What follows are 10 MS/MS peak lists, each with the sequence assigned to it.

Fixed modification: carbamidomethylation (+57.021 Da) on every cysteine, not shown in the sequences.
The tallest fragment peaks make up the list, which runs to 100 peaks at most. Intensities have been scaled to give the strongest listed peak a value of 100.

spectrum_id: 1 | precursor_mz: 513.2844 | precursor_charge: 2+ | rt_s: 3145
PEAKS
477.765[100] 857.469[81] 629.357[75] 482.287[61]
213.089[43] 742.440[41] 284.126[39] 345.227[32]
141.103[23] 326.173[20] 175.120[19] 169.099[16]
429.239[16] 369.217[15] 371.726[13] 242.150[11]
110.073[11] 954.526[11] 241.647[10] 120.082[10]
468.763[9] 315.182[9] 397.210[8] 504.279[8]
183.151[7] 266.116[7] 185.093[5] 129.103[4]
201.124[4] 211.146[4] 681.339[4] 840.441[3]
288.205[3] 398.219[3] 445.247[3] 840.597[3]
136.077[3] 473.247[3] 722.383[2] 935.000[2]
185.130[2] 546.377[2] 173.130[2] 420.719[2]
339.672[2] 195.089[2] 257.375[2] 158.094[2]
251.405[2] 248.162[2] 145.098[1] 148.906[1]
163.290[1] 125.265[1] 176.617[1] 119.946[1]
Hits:
- APDLFHGLR (0.99)
Elemental formula: C47H72N14O12; Precursor mass error: +8.6 ppm; Stretches of unproven order: none
Peak labels:
110.073 Imm-H
120.082 Imm-F
141.103 a2
158.094 y1-NH3
169.099 b2
175.120 y1
185.093 internal-PD-CO
195.089 internal-HG
213.089 internal-PD
241.647 y4^2
266.116 b3-H2O
284.126 b3
288.205 y2
315.182 y5^2
326.173 internal-PDL
345.227 y3
369.217 a4
371.726 y6^2
397.210 b4
398.219 internal-LFH
429.239 y7^2
468.763 y8-H2O^2
477.765 y8^2
482.287 y4
504.279 prec-H2O^2
629.357 y5
681.339 b6
742.440 y6
840.441 y7-NH3
857.469 y7
954.526 y8

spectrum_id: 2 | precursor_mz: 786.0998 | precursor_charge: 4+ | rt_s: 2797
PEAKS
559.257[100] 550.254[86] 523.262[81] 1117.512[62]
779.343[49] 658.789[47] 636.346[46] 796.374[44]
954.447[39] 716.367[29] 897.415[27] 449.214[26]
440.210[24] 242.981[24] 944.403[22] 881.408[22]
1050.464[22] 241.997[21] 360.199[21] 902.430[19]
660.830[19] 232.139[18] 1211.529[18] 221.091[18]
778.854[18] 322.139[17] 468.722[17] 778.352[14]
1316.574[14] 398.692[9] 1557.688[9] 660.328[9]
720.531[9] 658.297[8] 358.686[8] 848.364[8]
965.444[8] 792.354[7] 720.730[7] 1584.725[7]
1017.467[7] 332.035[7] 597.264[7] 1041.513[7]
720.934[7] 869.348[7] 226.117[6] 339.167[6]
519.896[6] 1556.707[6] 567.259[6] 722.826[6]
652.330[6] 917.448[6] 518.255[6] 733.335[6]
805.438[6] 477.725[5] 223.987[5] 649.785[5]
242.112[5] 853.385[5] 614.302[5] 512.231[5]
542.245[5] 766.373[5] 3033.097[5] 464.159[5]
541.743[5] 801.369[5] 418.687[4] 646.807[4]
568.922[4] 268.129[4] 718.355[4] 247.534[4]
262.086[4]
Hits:
- [+43.0058]-M[+15.9949]ACYCRIPACIAGERRYGTCIYQGR (0.90)
Elemental formula: C129H205N43O39S5; Precursor mass error: -9.0 ppm; Stretches of unproven order: M1-A2, C3-R16, G24-R25
Peak labels:
221.091 internal-YG
232.139 y2
262.086 b2
322.139 internal-YGT
360.199 y3
398.692 y6^2
440.210 y7-H2O^2
449.214 y7^2
468.722 y8-H2O^2
477.725 y8^2
523.262 y4
550.254 y9-H2O^2
559.257 y9^2
636.346 y5
779.343 y6-NH3
796.374 y6
897.415 y7
954.447 y8
1117.512 y9

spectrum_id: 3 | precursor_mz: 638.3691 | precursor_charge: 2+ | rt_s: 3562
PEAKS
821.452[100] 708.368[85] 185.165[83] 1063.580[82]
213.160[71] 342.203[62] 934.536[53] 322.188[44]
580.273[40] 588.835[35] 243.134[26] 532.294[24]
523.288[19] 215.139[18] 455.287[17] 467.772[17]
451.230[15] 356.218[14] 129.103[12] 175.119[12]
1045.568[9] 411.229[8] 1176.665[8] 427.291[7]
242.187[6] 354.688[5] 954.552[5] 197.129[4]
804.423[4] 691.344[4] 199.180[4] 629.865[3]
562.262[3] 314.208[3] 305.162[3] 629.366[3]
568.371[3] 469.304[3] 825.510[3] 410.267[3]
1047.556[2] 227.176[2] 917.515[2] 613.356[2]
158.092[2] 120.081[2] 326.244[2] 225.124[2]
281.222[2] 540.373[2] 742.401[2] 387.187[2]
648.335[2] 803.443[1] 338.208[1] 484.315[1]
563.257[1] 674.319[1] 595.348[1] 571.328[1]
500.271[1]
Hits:
- VLEILKEEFR (0.99)
Elemental formula: C59H98N14O17; Precursor mass error: +0.2 ppm; Stretches of unproven order: none
Peak labels:
120.081 Imm-F
158.092 y1-NH3
175.119 y1
185.165 a2
199.180 internal-IL-CO
213.160 b2
215.139 internal-LE-CO
225.124 internal-LE-H2O
227.176 internal-IL
242.187 internal-LK
243.134 internal-LE
305.162 y2-NH3
314.208 a3
322.188 y2
338.208 internal-LEI-H2O
342.203 b3
354.688 y5^2
356.218 internal-LEI
387.187 internal-KEE
411.229 y6^2
427.291 a4
451.230 y3
455.287 b4
467.772 y7^2
469.304 internal-LEIL
484.315 internal-EILK
500.271 internal-LKEE
523.288 y8-H2O^2
532.294 y8^2
540.373 a5
562.262 y4-H2O
568.371 b5
580.273 y4
588.835 y9^2
629.366 prec-H2O^2
629.865 prec-H2O^2 iso1
691.344 y5-NH3
708.368 y5
803.443 y6-H2O
804.423 y6-NH3
821.452 y6
825.510 b7
917.515 y7-NH3
934.536 y7
954.552 b8
1045.568 y8-H2O
1063.580 y8
1176.665 y9

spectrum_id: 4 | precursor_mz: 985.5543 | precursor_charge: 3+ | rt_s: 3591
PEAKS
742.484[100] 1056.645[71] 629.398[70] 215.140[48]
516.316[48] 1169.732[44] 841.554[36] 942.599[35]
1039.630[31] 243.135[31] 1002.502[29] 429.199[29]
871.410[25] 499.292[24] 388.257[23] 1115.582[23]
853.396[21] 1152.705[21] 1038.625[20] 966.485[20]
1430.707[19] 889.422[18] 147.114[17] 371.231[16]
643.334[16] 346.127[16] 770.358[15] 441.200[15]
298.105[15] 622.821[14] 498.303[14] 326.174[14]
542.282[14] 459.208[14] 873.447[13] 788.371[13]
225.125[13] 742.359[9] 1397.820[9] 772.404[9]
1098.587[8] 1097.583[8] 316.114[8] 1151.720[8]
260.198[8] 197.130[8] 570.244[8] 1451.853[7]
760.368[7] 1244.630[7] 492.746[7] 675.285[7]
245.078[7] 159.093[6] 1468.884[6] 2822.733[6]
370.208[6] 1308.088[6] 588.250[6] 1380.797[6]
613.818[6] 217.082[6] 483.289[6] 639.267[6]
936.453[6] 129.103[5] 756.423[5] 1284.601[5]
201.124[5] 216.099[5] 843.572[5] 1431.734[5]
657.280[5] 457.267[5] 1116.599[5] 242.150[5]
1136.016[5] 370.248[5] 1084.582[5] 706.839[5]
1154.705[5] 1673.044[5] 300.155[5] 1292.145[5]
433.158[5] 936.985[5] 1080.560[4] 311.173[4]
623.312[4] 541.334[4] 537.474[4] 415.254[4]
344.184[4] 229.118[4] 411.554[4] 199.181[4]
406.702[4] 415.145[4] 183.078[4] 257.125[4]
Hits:
- NKELTDESLTLLEADILNTVLLQQLK (0.98)
Elemental formula: C130H224N32O45; Precursor mass error: +6.3 ppm; Stretches of unproven order: N1-L4, T5-S8, L9-L11, L12-E13, D15-I16
Peak labels:
129.103 y1-H2O
147.114 y1
197.130 internal-LT-H2O
201.124 internal-SL
215.140 internal-LT
216.099 internal-NT
217.082 internal-TD
229.118 internal-DI
242.150 internal-LQ
243.135 b4^2
245.078 internal-DE
257.125 internal-QQ
260.198 y2
298.105 internal-EAD-H2O
300.155 internal-ADI
316.114 internal-EAD
326.174 internal-ELT-H2O
344.184 internal-ELT
346.127 internal-TDE
370.208 internal-LQQ
370.248 y3-H2O
371.231 y3-NH3
388.257 y3
415.254 internal-SLTL
429.199 internal-LEAD
433.158 internal-TDES
457.267 internal-TLLE
459.208 b8^2
498.303 y4-H2O
499.292 y4-NH3
516.316 y4
613.818 b11-H2O^2
622.821 b11^2
629.398 y5
742.484 y6
841.554 y7
942.599 y8
1038.625 y9-H2O
1039.630 y9-NH3
1056.645 y9
1098.587 b20-NH3^2
1151.720 y10-H2O
1152.705 y10-NH3
1169.732 y10
1244.630 b11
1380.797 y12-NH3
1397.820 y12
1451.853 y13-NH3
1468.884 y13

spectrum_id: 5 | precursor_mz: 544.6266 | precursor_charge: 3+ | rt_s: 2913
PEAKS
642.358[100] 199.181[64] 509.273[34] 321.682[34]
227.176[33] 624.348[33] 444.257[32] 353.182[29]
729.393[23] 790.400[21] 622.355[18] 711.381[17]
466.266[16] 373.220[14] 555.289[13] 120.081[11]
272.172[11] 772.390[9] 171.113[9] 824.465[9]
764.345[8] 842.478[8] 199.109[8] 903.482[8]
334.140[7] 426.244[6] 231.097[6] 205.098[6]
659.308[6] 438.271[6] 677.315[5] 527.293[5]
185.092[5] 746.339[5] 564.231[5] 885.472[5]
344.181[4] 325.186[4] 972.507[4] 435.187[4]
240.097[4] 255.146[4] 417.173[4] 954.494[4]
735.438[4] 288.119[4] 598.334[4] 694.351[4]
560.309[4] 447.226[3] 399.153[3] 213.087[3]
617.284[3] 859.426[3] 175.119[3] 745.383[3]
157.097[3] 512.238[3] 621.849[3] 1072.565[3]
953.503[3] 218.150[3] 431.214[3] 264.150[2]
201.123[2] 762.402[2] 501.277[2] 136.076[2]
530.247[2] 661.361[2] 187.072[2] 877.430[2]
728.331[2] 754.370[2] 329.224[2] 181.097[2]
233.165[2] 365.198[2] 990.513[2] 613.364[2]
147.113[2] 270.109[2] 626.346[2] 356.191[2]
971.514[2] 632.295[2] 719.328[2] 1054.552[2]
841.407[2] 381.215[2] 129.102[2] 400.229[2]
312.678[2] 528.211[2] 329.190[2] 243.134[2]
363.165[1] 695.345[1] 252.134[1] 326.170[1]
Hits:
- LLFGETELSPTATPR (0.99)
Elemental formula: C73H118N18O24; Precursor mass error: +0.8 ppm; Stretches of unproven order: F3-E5, P10-T11
Peak labels:
120.081 Imm-F
157.097 internal-SP-CO
171.113 internal-PT-CO
175.119 y1
181.097 internal-PT-H2O
185.092 internal-SP
187.072 internal-GE
199.109 internal-PT
199.181 a2
201.123 internal-LS
205.098 internal-FG
213.087 internal-ET-H2O
227.176 b2
231.097 internal-ET
243.134 internal-EL
255.146 y2-NH3
264.150 y5-H2O^2
270.109 internal-GET-H2O
272.172 y2
288.119 internal-GET
312.678 y6-H2O^2
321.682 y6^2
326.170 internal-TEL-H2O
334.140 internal-FGE
344.181 internal-TEL
356.191 y3-NH3
365.198 y7^2
373.220 y3
426.244 y4-H2O
431.214 internal-TELS
435.187 internal-FGET
444.257 y4
447.226 internal-LFGE
527.293 y5-H2O
560.309 b5
624.348 y6-H2O
642.358 y6
661.361 b6
694.351 y13-H2O^2
711.381 y7-H2O
729.393 y7
762.402 a7
772.390 b7-H2O
790.400 b7
824.465 y8-H2O
842.478 y8
885.472 b8-H2O
903.482 b8
953.503 y9-H2O
954.494 y9-NH3
971.514 y9
972.507 b9-H2O
990.513 b9
1054.552 y10-H2O
1072.565 y10

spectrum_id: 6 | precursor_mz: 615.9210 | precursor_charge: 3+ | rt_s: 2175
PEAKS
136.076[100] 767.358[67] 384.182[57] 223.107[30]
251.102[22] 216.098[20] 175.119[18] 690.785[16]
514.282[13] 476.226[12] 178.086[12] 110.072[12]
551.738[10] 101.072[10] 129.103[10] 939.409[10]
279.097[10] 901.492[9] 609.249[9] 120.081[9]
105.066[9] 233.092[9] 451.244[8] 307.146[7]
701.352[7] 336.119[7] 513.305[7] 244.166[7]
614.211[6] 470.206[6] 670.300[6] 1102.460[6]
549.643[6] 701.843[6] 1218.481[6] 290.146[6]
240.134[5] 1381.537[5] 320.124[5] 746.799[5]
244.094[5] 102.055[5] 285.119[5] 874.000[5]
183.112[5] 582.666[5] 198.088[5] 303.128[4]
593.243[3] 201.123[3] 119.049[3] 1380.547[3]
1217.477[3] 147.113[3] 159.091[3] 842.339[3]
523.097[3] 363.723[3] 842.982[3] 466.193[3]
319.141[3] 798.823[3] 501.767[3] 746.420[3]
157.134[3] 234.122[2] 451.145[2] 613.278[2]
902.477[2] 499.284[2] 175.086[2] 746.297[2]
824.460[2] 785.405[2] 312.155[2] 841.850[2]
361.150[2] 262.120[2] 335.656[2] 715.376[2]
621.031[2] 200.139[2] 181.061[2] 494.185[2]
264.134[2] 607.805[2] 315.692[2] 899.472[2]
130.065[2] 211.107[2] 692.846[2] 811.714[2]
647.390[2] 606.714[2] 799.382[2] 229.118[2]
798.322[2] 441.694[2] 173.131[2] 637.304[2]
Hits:
- YSSQYDYGDPGHWDR (0.99)
Elemental formula: C82H104N22O28; Precursor mass error: +1.2 ppm; Stretches of unproven order: S3-Q4
Peak labels:
101.072 Imm-Q
110.072 Imm-H
136.076 Imm-Y
159.091 Imm-W
175.119 y1
198.088 internal-SQ-H2O
216.098 internal-SQ
223.107 a2
233.092 b2-H2O
251.102 b2
279.097 internal-YD
285.119 internal-SSQ-H2O
290.146 y2
303.128 internal-SSQ
307.146 y4^2
320.124 b3-H2O
335.656 y5^2
336.119 internal-DYG
384.182 y6^2
441.694 y7^2
451.145 internal-DYGD
466.193 b4
470.206 y8^2
476.226 y3
494.185 internal-SQYD
551.738 y9^2
593.243 internal-PGHWD
609.249 y10^2
613.278 y4
670.300 y5
690.785 y11^2
746.297 y12-NH3^2
767.358 y6
798.322 y13^2
798.823 y13^2 iso1
841.850 y14^2
939.409 y8
1102.460 y9
1217.477 y10
1380.547 y11

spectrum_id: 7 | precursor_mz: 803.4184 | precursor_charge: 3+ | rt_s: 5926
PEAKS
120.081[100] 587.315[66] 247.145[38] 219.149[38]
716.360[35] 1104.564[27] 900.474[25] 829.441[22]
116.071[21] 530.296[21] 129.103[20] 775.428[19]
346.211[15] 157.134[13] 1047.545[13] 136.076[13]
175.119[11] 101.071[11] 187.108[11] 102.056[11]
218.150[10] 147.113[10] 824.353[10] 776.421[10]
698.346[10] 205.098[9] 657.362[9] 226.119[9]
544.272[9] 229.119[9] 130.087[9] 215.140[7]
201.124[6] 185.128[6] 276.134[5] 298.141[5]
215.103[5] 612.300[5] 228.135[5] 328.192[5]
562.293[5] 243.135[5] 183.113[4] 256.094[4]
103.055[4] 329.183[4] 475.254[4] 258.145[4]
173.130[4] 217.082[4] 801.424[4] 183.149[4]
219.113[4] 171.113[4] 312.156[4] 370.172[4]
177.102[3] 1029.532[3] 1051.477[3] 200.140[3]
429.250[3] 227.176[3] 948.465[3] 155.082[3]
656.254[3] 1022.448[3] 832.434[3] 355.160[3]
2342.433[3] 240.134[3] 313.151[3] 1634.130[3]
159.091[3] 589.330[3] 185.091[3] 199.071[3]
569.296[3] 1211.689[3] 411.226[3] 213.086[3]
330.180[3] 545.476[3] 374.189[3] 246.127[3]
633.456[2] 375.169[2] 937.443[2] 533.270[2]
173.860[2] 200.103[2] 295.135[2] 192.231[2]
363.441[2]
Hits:
- FVVESIGSEVGSLGFAIEGPSQAK (0.99)
Elemental formula: C108H170N26O36; Precursor mass error: +2.6 ppm; Stretches of unproven order: F1-V2, I6-E9, S12-F15, P20-Q22
Peak labels:
101.071 Imm-Q
102.056 Imm-E
120.081 Imm-F
129.103 y1-H2O
130.087 y1-NH3
147.113 y1
155.082 internal-GP
157.134 internal-AI-CO
171.113 internal-IG
177.102 internal-GF-CO
185.091 internal-PS
185.128 internal-AI
199.071 internal-ES-H2O
200.103 internal-QA
200.140 y2-H2O
201.124 y2-NH3
205.098 internal-GF
215.140 internal-IE-CO
217.082 internal-ES
218.150 y2
219.113 internal-FA
219.149 a2
229.119 internal-VE
240.134 internal-SIG-H2O
243.135 internal-IE
247.145 b2
258.145 internal-SIG
276.134 internal-GFA
313.151 internal-PSQ
329.183 y3-NH3
346.211 b3
370.172 internal-GPSQ
475.254 b4
530.296 y5
544.272 b5-H2O
562.293 b5
569.296 y6-H2O
587.315 y6
657.362 b6-H2O
698.346 y7-H2O
716.360 y7
801.424 b8-H2O
829.441 y8
900.474 y9
948.465 b9
1029.532 b10-H2O
1047.545 b10
1104.564 b11

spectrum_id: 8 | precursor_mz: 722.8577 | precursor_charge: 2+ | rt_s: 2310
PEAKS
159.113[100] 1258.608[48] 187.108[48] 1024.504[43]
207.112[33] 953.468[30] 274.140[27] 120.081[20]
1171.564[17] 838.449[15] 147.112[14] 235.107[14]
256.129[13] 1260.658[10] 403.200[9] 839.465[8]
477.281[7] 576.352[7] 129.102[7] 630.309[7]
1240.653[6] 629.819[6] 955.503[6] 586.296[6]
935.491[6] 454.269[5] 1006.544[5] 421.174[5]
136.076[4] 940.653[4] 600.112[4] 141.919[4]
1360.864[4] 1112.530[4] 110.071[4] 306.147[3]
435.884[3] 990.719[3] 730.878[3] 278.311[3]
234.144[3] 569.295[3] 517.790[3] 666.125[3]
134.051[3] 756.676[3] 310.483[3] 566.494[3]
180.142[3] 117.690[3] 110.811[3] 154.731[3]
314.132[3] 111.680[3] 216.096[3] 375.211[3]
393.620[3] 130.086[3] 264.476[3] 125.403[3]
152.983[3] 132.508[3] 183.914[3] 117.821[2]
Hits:
- SVSFADDFVRSSK (0.99)
Elemental formula: C63H97N17O22; Precursor mass error: +1.0 ppm; Stretches of unproven order: S1-V2, D7-F8, R10-S11
Peak labels:
120.081 Imm-F
129.102 y1-H2O
130.086 y1-NH3
147.112 y1
159.113 a2
187.108 b2
207.112 internal-SF-CO
234.144 y2
235.107 internal-SF
256.129 b3-H2O
274.140 b3
306.147 internal-SFA
403.200 b4-H2O
421.174 internal-SFAD
477.281 y4
576.352 y5
586.296 y10^2
838.449 y7
953.468 y8
1024.504 y9
1171.564 y10
1258.608 y11

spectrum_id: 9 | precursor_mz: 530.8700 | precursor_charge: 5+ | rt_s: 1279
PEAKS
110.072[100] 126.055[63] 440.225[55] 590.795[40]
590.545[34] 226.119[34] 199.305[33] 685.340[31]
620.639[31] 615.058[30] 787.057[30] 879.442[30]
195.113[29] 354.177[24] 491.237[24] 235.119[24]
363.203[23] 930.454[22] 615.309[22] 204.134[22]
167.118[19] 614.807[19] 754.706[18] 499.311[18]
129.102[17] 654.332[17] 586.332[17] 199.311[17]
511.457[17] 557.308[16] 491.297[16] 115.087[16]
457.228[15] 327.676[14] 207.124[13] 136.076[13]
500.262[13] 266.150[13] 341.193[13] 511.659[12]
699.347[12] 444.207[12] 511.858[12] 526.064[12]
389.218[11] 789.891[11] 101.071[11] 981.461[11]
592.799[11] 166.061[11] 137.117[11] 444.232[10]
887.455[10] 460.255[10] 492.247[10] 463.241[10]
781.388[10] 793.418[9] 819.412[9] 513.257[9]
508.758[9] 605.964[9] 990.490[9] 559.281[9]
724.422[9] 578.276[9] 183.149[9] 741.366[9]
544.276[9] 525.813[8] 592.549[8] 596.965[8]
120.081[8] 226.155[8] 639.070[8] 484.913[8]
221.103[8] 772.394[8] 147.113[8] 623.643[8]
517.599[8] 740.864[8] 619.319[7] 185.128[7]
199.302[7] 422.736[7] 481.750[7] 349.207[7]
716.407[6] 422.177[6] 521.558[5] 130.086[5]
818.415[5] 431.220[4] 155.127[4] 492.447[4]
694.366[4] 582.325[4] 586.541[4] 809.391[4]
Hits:
- PPPPPAPHPQQHPQQHPQNQAHGK (0.99)
Elemental formula: C117H172N40O32; Precursor mass error: +2.8 ppm; Stretches of unproven order: P5-A6, P7-H8, P9-H12, P13-Q15, N19-A21
Peak labels:
101.071 Imm-Q
110.072 Imm-H
129.102 y1-H2O
130.086 y1-NH3
147.113 y1
167.118 a2
195.113 b2
204.134 y2
266.150 internal-PPA
341.193 y3
354.177 internal-PQQ
363.203 internal-PPPA
389.218 b4
440.225 y8^2
457.228 y12^3
460.255 internal-PPPPA
491.237 internal-HPQQ
500.262 internal-PPAPH
508.758 y9^2
511.457 y23^5
511.659 y23^5 iso1
511.858 y23^5 iso2
557.308 b6
620.639 y16^3
623.643 b17^3
654.332 y6
685.340 y12^2
754.706 y20^3
787.057 y21^3
819.412 y22^3
879.442 y8
930.454 y16^2
990.490 b18-NH3^2

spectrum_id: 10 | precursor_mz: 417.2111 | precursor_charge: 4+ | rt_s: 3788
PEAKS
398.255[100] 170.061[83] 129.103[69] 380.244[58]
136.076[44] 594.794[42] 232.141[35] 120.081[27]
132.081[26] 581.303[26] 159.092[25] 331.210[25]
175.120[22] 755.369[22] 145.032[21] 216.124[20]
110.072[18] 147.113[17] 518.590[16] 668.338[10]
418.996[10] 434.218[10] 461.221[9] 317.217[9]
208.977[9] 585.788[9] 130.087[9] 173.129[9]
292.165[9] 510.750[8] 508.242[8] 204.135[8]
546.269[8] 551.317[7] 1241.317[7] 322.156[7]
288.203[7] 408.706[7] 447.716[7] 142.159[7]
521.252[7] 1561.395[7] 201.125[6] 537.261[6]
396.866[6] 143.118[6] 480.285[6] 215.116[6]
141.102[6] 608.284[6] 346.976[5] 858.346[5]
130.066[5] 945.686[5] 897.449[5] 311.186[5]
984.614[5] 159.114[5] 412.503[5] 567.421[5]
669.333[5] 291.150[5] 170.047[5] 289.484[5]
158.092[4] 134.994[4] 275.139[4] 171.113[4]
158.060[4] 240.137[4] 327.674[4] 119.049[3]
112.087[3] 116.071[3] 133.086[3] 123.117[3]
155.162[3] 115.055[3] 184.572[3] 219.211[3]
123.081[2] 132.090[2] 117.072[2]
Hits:
- WYKPAAGHSSYSVGR (0.99)
Elemental formula: C76H108N22O21; Precursor mass error: +5.6 ppm; Stretches of unproven order: W1-K3, A6-H8, Y11-S12
Peak labels:
110.072 Imm-H
112.087 Imm-R-NH3
136.076 Imm-Y
158.092 y1-NH3
159.092 Imm-W
175.120 y1
215.116 y2-NH3
232.141 y2
240.137 internal-PAA
322.156 a2
331.210 y3
396.866 y12^3
434.218 internal-PAAGH
447.716 b8-NH3^2
461.221 b3-NH3
510.750 y10^2
521.252 internal-PAAGHS
537.261 y11-H2O^2
546.269 y11^2
581.303 y5
585.788 y12-H2O^2
594.794 y12^2
668.338 y6
755.369 y7

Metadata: The sample material stems from Homo sapiens. Fragmentation = HCD.